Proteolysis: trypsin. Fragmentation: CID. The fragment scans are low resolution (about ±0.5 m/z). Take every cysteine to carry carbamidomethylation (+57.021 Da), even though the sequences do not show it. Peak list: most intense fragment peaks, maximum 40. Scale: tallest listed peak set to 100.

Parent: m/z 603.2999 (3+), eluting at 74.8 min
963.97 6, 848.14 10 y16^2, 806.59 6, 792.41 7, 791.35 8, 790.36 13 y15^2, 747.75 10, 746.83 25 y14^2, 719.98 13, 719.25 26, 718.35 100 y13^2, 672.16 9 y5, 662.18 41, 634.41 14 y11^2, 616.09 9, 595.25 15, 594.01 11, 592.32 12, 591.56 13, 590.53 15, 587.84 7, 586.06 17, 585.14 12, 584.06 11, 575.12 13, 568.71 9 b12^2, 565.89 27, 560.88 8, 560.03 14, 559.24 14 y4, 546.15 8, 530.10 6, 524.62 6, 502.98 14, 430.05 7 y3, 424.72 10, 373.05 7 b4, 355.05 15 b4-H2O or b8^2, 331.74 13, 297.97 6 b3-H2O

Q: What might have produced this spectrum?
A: [+42.0106]-ADSGPAAPNAELLEWPK (confidence 0.99)